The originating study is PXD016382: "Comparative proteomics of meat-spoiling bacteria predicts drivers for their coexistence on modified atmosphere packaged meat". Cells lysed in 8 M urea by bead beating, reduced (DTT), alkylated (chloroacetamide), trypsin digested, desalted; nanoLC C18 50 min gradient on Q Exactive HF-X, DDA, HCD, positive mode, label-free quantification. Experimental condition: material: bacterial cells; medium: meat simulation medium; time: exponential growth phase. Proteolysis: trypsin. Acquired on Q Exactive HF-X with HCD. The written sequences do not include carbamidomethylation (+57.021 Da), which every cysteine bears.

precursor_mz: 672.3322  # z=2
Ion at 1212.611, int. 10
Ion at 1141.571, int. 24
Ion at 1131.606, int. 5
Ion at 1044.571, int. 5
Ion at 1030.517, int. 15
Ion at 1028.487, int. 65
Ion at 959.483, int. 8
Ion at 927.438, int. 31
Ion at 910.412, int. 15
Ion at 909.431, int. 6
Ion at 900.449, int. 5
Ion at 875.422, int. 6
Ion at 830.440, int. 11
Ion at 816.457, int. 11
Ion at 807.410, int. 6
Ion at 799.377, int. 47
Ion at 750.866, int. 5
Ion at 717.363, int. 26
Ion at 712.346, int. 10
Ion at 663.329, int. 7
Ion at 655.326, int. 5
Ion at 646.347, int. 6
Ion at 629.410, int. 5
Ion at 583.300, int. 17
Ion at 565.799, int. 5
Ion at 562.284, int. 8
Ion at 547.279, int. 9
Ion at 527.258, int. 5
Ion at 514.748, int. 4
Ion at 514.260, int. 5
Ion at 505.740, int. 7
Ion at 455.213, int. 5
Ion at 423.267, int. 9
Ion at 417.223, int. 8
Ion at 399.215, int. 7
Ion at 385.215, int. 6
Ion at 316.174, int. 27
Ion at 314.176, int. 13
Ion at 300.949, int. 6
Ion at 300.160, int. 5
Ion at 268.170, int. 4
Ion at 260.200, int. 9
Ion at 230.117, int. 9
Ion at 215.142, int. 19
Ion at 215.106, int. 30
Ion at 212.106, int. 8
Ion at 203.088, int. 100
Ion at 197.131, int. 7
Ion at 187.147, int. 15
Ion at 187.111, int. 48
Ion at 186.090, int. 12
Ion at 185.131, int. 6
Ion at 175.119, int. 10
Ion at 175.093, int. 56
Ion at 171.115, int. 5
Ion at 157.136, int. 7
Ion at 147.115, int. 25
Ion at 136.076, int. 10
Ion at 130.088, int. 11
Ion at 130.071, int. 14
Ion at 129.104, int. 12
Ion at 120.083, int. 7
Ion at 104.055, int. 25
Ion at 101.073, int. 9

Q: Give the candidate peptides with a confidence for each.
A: MALTQSECYIK (very high, 99%)

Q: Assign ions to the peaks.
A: 203.088 -> b2; 1028.487 -> y8; 175.093 -> a2; 799.377 -> y6; 927.438 -> y7; 316.174 -> b3; 104.055 -> immonium M; 147.115 -> y1; 1141.571 -> y9; 215.142 -> int(LT); 583.300 -> y4; 910.412 -> y7-NH3; 187.147 -> int(LT-CO); 129.104 -> y1-H2O; 130.088 -> y1-NH3; 136.076 -> immonium Y; 1212.611 -> y10; 712.346 -> y5; 101.073 -> immonium Q; 423.267 -> y3; 260.200 -> y2; 230.117 -> int(TQ); 562.284 -> y9-H2O 2+; 212.106 -> int(TQ-H2O); 417.223 -> b4; 157.136 -> int(AL-CO); 197.131 -> int(LT-H2O); 399.215 -> b4-H2O; 663.329 -> precursor-H2O 2+; 505.740 -> y8-H2O 2+; 185.131 -> int(AL); 909.431 -> y7-H2O; 455.213 -> y7-H2O 2+; 514.748 -> y8 2+